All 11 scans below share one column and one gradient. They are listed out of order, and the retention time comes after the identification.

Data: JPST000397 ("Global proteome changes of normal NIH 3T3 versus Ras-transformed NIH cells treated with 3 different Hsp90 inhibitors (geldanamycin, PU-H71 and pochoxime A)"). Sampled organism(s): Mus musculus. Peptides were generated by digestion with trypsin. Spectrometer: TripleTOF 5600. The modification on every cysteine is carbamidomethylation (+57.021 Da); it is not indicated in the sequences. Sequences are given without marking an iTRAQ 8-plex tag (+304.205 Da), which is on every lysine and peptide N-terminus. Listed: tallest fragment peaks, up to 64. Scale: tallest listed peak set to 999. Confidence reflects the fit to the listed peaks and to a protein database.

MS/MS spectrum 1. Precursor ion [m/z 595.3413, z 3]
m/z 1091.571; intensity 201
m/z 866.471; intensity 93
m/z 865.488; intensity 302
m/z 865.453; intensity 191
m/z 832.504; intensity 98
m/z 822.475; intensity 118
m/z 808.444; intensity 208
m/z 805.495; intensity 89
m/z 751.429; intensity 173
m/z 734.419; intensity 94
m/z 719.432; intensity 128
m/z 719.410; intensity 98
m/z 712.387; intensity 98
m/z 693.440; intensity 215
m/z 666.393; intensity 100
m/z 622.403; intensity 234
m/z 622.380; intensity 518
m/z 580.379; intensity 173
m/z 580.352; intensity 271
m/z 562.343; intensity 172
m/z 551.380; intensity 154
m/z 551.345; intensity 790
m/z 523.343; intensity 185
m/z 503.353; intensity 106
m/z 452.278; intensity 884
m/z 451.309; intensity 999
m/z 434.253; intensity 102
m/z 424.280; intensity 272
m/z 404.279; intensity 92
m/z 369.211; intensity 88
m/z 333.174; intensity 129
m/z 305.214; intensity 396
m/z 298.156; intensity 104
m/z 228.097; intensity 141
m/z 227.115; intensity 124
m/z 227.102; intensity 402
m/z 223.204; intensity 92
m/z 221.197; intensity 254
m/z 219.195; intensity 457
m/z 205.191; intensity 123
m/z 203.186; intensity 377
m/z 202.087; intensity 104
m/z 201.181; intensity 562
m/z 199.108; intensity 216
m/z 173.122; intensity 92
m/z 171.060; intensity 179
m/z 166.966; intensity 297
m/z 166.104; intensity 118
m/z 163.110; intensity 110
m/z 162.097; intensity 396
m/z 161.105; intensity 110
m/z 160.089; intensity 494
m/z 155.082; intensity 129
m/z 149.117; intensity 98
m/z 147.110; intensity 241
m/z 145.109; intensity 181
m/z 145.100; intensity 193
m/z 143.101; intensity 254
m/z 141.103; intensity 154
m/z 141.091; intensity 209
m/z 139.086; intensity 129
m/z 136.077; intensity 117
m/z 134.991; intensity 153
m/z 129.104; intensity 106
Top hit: FVAEGGPELEK
Assignment confidence: 0.99
Peak annotations:
  424.280 a1+
  451.309 y1+
  452.278 b1+
  523.343 a2+
  551.345 b2+
  562.343 y2-H2O+
  580.352 y2+
  622.380 b3+
  693.440 y3+
  751.429 b4+
  808.444 b5+
  822.475 y4+
  865.488 b6+
  1091.571 b8+
RT: 30.2 min

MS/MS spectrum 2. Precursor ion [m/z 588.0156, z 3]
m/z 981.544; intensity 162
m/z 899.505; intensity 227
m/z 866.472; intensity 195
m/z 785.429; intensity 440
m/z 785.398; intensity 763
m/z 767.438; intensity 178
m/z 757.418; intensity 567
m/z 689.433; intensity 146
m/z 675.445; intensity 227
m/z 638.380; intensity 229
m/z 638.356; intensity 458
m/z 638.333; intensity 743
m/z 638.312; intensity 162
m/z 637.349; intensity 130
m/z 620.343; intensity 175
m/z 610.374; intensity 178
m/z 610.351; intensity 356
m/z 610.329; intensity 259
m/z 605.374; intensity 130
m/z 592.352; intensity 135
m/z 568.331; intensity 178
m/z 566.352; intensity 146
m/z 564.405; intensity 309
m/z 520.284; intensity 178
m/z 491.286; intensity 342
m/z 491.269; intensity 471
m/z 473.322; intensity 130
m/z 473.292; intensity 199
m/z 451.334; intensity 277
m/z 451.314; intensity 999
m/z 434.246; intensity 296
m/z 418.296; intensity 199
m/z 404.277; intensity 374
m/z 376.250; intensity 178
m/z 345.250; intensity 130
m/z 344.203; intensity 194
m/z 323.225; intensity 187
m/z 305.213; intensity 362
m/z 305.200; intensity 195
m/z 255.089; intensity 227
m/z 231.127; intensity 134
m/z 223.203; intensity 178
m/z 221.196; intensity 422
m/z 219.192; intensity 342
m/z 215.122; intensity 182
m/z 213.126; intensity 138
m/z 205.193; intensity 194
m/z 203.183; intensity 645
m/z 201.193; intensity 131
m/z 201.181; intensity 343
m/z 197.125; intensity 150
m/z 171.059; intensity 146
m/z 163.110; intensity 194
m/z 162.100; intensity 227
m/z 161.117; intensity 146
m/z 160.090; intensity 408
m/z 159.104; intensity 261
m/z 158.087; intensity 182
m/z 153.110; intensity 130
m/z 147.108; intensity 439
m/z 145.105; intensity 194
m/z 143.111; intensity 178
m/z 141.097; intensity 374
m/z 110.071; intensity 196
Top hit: EGFFLTAQLK
Assignment confidence: 0.99
Peak annotations:
  434.246 b1+
  451.314 y1+
  491.269 b2+
  564.405 y2+
  610.351 a3+
  620.343 b3-H2O+
  638.356 b3+
  675.445 y3-NH3+
  785.398 b4+
  981.544 b6-H2O+
RT: 41.5 min

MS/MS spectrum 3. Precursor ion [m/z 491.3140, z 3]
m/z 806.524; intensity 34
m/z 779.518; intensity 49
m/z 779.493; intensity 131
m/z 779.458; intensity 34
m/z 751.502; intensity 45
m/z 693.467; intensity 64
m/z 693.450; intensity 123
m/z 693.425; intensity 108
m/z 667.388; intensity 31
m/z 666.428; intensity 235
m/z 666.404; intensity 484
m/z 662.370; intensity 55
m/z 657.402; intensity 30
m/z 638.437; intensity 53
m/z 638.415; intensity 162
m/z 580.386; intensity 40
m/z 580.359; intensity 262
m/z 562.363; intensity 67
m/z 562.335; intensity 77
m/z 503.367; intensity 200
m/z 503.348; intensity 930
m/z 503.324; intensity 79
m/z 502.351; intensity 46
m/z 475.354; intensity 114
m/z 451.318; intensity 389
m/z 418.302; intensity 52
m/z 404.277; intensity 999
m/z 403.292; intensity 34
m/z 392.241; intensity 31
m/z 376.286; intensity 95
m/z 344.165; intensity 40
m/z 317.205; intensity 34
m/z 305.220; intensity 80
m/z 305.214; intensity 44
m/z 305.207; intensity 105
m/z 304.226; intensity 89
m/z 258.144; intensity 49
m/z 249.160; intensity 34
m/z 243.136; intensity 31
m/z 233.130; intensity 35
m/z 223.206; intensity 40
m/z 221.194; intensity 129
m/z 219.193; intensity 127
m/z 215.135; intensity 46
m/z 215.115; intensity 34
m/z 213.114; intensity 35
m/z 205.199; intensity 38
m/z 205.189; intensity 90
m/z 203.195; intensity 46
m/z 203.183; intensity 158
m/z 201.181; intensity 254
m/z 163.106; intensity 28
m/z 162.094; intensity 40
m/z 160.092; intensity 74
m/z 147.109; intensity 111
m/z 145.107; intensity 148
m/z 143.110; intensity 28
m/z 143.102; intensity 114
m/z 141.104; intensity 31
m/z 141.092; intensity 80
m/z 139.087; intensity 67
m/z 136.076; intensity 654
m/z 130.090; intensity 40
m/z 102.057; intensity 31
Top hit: VVYILEK
Assignment confidence: 0.99
Peak annotations:
  136.076 imm Y
  305.214 whole tag
  376.286 a1+
  404.277 b1+
  451.318 y1+
  475.354 a2+
  503.348 b2+
  580.359 y2+
  638.415 a3+
  666.404 b3+
  693.450 y3+
  751.502 a4+
  779.493 b4+
  806.524 y4+
RT: 40.5 min

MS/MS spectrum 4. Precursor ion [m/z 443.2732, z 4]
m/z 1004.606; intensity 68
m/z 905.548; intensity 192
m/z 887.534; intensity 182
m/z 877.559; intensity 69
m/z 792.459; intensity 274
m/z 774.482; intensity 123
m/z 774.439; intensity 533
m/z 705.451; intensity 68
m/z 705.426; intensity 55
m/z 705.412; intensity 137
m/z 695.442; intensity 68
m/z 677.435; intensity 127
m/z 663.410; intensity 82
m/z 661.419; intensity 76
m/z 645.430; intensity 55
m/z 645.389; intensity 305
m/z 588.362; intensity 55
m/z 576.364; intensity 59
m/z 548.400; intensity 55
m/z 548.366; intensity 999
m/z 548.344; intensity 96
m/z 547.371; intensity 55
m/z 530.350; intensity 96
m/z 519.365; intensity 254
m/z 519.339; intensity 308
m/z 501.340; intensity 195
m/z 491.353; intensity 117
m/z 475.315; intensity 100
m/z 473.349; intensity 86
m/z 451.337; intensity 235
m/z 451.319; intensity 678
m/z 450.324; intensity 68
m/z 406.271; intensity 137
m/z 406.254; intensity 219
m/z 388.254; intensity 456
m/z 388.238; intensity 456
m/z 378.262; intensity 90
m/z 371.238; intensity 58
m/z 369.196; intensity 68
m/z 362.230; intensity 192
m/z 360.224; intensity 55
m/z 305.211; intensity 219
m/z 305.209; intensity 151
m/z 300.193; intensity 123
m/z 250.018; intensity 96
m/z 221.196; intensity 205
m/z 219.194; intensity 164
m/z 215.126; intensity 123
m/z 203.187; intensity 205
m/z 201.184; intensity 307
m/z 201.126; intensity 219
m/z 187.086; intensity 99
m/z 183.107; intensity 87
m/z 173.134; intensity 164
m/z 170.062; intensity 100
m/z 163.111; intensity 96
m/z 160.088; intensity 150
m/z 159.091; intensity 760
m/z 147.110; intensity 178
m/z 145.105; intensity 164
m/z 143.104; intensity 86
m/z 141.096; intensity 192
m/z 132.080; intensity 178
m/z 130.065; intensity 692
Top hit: TLWSLVAFPK
Assignment confidence: 0.99
Peak annotations:
  159.091 imm W
  300.193 int SLV
  305.211 whole tag
  378.262 a1+
  406.254 b1+
  451.319 y1+
  491.353 a2+
  501.340 b2-H2O+
  519.339 b2+
  548.366 y2+
  677.435 a3+
  695.442 y3+
  705.426 b3+
  774.439 b4-H2O+
  792.459 b4+
  887.534 b5-H2O+
  905.548 b5+
  1004.606 b6+
RT: 49.9 min

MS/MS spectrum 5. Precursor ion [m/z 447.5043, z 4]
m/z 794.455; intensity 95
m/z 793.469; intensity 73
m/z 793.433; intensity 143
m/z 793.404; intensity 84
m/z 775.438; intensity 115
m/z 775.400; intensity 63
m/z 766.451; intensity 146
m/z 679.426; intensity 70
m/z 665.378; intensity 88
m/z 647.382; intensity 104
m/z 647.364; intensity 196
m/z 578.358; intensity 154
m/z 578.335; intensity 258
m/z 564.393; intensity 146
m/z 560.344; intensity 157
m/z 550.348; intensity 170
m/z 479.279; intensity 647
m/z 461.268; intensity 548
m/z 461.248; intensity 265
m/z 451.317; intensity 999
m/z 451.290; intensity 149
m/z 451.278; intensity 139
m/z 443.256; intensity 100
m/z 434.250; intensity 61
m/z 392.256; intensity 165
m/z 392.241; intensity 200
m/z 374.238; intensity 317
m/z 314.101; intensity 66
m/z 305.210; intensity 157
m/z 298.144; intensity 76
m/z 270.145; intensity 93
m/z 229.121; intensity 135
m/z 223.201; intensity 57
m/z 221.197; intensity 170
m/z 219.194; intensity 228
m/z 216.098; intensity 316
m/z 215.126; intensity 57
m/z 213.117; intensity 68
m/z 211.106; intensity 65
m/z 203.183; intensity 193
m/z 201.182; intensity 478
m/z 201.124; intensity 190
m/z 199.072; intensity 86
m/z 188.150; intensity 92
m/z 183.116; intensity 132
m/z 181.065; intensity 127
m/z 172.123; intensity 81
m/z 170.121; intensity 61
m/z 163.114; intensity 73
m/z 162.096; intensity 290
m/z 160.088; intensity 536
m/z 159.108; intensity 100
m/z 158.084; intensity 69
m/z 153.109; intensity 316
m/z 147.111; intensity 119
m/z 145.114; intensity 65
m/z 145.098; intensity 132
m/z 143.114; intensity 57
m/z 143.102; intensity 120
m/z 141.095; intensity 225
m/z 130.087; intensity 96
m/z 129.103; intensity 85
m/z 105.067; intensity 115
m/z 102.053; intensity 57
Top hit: SSVSQVESDLK
Assignment confidence: 0.99
Peak annotations:
  102.053 imm E
  305.210 whole tag
  392.241 b1+
  443.256 precursor-NH3++++
  451.278 a2+
  451.317 y1+
  461.268 b2-H2O+
  479.279 b2+
  550.348 a3+
  560.344 b3-H2O+
  564.393 y2+
  578.335 b3+
  647.364 b4-H2O+
  665.378 b4+
  679.426 y3+
  766.451 y4+
  775.438 b5-H2O+
  793.433 b5+
RT: 28.2 min

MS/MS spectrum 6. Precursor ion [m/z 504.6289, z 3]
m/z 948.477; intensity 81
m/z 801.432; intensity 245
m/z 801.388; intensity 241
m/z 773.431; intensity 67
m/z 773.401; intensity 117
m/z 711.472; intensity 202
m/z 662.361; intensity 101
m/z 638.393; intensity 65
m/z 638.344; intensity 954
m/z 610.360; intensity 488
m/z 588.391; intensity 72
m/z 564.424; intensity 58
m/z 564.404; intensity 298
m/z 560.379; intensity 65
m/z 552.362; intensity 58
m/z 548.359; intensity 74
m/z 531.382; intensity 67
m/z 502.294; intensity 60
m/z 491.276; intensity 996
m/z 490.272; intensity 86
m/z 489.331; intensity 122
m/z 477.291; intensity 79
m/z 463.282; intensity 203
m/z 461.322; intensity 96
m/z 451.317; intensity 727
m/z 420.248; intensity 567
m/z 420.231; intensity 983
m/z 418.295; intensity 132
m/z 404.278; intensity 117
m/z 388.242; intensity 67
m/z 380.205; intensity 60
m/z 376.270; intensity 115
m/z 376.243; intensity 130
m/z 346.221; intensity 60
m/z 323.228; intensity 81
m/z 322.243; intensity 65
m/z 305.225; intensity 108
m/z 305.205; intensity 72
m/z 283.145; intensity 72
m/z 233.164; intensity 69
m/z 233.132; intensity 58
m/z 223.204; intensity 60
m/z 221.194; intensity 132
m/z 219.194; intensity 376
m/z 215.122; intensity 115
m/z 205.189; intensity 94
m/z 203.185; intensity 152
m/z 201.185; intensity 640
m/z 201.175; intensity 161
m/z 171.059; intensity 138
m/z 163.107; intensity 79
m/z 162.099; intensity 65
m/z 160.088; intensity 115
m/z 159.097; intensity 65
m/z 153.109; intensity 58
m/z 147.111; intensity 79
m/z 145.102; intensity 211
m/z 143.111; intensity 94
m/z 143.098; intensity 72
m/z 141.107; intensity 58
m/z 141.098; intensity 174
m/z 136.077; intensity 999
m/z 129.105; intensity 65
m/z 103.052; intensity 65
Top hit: DAFYFLK
Assignment confidence: 0.99
Peak annotations:
  136.077 imm Y
  451.317 y1+
  463.282 a2+
  491.276 b2+
  564.404 y2+
  610.360 a3+
  638.344 b3+
  711.472 y3+
  948.477 b5+
RT: 40.5 min

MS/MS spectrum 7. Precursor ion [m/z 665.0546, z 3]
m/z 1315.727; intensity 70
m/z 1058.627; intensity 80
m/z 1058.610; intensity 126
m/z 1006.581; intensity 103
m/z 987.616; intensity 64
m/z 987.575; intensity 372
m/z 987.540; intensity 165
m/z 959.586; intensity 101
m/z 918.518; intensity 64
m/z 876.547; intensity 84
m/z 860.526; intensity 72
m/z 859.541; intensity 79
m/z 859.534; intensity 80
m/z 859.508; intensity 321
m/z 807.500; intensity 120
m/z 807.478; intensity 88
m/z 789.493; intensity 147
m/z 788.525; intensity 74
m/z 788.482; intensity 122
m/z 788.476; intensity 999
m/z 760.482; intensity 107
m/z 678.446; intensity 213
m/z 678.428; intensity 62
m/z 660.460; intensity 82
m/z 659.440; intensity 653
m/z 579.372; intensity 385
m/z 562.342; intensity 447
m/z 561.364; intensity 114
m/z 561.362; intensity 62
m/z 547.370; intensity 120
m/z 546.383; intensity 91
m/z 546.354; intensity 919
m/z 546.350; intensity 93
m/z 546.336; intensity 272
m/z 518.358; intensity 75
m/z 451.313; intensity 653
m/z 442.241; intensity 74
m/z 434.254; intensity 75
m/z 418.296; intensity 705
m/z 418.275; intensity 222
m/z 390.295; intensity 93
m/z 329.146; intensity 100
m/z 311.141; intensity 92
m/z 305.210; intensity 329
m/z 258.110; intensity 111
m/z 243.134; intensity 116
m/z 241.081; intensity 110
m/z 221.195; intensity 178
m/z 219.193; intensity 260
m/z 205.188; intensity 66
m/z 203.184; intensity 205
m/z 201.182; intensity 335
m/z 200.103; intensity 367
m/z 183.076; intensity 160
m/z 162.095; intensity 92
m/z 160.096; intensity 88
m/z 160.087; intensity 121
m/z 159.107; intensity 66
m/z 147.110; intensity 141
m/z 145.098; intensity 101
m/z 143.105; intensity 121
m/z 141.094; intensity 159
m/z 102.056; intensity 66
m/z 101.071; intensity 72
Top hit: LQLEAQAQEVQK
Assignment confidence: 0.99
Peak annotations:
  101.071 imm Q
  102.056 imm E
  200.103 int AQ
  243.134 int LE
  258.110 int QE
  305.210 whole tag
  329.146 int EAQ
  390.295 a1+
  418.296 b1+
  451.313 y1+
  518.358 a2+
  546.354 b2+
  561.364 y2-H2O+
  562.342 y2-NH3+
  579.372 y2+
  659.440 b3+
  678.446 y3+
  760.482 a4+
  788.482 b4+
  807.478 y4+
  859.508 b5+
  918.518 y5-NH3+
  959.586 a6+
  987.575 b6+
  1006.581 y6+
  1058.610 b7+
  1315.727 b9+
RT: 29.1 min

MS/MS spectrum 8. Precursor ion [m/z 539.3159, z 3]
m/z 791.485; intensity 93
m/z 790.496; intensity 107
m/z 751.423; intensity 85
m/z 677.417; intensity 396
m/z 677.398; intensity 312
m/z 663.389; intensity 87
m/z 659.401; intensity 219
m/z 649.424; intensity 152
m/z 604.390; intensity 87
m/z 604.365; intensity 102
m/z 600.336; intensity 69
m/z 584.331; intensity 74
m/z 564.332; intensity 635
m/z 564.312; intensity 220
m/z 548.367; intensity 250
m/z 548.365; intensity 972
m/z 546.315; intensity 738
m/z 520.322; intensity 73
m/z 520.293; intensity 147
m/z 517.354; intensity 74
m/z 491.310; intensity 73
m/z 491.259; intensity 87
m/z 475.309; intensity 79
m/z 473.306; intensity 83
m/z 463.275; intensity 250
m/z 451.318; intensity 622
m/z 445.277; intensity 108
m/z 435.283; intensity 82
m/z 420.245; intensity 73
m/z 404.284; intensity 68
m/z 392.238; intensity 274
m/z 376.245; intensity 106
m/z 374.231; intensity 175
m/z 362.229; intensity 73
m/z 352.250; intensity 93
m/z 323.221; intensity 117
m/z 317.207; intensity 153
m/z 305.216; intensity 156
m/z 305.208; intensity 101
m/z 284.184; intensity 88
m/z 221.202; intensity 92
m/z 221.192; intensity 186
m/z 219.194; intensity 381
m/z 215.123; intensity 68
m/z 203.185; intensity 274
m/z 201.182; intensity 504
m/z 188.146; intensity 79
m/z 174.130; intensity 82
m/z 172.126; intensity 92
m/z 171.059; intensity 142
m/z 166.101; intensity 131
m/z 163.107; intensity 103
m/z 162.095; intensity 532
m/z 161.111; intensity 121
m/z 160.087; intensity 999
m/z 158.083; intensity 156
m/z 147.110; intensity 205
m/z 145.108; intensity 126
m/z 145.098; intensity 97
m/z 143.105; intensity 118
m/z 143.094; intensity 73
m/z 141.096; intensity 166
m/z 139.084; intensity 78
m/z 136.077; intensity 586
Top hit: SATIIYDPK
Assignment confidence: 0.99
Peak annotations:
  136.077 imm Y
  392.238 b1+
  435.283 a2+
  445.277 b2-H2O+
  451.318 y1+
  463.275 b2+
  546.315 b3-H2O+
  548.367 y2+
  564.332 b3+
  659.401 b4-H2O+
  663.389 y3+
  677.417 b4+
  790.496 b5+
RT: 26.7 min

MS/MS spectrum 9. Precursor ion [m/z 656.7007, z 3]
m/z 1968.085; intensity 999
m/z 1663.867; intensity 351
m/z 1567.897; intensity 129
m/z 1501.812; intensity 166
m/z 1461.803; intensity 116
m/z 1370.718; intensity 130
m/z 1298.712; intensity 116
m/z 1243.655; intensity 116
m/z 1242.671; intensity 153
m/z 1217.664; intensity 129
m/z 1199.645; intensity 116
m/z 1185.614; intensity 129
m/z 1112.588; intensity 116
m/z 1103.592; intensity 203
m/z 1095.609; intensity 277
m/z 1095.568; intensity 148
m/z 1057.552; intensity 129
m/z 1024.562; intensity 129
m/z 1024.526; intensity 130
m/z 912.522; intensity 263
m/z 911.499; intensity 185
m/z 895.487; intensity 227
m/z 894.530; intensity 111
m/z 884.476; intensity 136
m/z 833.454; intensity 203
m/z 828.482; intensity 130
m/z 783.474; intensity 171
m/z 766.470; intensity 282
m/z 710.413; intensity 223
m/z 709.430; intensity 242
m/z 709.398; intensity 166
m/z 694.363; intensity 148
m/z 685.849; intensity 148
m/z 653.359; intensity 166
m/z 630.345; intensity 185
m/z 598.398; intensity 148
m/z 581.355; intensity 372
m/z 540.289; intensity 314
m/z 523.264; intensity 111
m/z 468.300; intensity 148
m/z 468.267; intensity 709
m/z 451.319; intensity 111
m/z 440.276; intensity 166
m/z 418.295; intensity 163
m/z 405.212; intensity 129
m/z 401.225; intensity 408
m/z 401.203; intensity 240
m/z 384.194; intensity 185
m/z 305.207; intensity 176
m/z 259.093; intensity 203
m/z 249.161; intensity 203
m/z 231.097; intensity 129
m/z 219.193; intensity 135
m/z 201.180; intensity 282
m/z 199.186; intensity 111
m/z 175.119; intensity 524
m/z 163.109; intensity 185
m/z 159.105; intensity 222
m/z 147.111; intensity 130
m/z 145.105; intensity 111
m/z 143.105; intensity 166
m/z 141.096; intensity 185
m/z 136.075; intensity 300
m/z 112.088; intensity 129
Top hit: YLQFAEELIRPER
Assignment confidence: 0.99
Peak annotations:
  112.088 imm R-NH3
  136.075 imm Y
  175.119 y1+
  231.097 int EE-CO
  259.093 int EE
  384.194 y3-NH3+
  440.276 a1+
  468.267 b1+
  540.289 y4-NH3+
  581.355 b2+
  630.345 y10++
  685.849 y11-NH3++
  694.363 y11++
  709.430 b3+
  766.470 y6-NH3+
  783.474 y6+
  894.530 y7-H2O+
  895.487 y7-NH3+
  912.522 y7+
  1024.526 y8-NH3+
  1095.568 y9-NH3+
  1112.588 y9+
  1185.614 b7+
  1242.671 y10-NH3+
  1298.712 b8+
  1370.718 y11-NH3+
  1567.897 b10+
  1968.085 precursor+
RT: 50.8 min

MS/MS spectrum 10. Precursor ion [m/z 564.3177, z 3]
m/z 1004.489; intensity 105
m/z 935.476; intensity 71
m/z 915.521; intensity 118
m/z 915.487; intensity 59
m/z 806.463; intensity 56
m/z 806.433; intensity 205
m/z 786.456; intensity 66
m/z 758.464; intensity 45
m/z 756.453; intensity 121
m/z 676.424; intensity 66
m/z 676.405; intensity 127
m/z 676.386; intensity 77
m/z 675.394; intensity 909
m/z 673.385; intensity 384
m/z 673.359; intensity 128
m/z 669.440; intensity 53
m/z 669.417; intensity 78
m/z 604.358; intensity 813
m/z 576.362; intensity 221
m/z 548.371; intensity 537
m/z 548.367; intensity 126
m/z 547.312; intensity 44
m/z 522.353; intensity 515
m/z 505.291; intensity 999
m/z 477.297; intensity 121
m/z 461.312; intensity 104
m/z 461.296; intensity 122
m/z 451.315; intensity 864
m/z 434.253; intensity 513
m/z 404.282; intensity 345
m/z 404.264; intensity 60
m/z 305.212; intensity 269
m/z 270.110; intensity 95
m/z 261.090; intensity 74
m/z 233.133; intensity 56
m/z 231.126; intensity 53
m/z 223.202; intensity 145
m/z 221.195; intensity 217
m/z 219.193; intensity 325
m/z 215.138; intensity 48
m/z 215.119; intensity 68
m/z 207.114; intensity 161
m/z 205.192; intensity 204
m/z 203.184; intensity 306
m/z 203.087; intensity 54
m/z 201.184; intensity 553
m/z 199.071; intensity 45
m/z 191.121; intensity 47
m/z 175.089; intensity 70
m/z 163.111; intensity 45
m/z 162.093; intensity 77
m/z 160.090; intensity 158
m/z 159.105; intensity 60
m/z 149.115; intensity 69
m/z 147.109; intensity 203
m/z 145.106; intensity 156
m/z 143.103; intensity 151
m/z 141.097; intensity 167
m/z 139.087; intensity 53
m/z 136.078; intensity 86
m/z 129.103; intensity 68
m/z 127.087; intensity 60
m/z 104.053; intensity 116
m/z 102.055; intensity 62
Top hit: EAVAMESFAK
Assignment confidence: 0.99
Peak annotations:
  102.055 imm E
  104.053 imm M
  261.090 int ME
  305.212 whole tag
  434.253 b1+
  451.315 y1+
  477.297 a2+
  505.291 b2+
  522.353 y2+
  576.362 a3+
  604.358 b3+
  669.417 y3+
  675.394 b4+
  756.453 y4+
  806.433 b5+
  935.476 b6+
  1004.489 b7-H2O+
RT: 30.8 min

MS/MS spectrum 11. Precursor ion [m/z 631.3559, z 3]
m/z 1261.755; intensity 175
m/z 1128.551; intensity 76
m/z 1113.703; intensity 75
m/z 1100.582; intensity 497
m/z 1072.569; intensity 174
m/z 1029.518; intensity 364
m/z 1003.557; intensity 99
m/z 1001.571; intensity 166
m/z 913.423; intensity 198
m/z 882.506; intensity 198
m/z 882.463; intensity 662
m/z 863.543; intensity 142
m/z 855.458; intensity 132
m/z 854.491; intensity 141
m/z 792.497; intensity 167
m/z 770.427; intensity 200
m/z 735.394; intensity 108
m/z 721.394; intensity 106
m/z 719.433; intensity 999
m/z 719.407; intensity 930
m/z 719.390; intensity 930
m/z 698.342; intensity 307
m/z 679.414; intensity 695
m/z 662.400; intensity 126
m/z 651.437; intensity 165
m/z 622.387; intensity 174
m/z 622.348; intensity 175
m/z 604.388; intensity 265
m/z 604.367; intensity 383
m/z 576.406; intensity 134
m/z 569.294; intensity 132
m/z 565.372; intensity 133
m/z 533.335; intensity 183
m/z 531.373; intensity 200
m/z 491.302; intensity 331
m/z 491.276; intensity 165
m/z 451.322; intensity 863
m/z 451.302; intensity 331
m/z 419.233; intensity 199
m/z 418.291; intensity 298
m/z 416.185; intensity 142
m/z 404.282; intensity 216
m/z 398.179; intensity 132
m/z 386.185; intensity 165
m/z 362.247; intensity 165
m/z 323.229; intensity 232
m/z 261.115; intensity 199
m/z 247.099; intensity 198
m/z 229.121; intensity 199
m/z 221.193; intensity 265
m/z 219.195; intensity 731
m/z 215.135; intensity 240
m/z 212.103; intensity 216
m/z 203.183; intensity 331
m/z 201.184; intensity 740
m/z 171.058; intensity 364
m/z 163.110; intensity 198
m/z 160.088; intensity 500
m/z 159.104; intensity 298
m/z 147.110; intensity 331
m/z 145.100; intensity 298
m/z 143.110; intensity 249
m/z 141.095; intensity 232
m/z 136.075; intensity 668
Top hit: WLDYFALGGNK
Assignment confidence: 0.99
Peak annotations:
  136.075 imm Y
  451.322 y1+
  491.302 b1+
  565.372 y2+
  604.367 b2+
  622.387 y3+
  679.414 y4+
  719.407 b3+
  792.497 y5+
  863.543 y6+
  882.463 b4+
  1029.518 b5+
  1100.582 b6+
RT: 50.2 min